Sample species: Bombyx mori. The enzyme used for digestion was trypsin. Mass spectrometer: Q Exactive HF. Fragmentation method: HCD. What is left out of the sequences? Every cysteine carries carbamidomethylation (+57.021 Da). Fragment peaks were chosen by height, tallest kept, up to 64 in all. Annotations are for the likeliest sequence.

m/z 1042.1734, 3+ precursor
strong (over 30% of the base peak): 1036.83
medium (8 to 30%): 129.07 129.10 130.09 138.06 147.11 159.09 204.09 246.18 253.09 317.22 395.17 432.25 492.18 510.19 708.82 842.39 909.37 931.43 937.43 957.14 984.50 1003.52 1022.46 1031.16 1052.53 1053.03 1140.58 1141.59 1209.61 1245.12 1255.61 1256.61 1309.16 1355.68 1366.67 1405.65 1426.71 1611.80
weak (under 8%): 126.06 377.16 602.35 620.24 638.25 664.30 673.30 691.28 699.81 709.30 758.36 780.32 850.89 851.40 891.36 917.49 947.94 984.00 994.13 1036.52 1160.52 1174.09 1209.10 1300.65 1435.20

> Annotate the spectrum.
147.11  y1 +K
246.18  y2 +V
317.22  y3 +A
432.25  y4 +D
602.35  y6 +AV
1003.52  y9 +SWQ
1140.58  y10 +H
1255.61  y11 +D
395.17  b3 +EQH
510.19  b4 +D
638.25  b5 +Q
709.30  b6 +A
780.32  b7 +A
909.37  b8 +E
1022.46  b9 +I
129.10  y1-H2O
130.09  y1-NH3
377.16  b3-H2O
492.18  b4-H2O
620.24  b5-H2O
691.28  b6-H2O
891.36  b8-H2O
159.09  Imm-W
1141.59  y10 M+1
1256.61  y11 M+1

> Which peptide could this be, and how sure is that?
EQHDQAAEIHGQAVNAAVDHSWQAVDAVK, 99%

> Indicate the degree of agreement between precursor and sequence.
The deviation from the calculated m/z of 1042.1659 is +7.2 ppm.

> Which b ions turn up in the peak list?
b3, b4, b5, b6, b7, b8 and b9.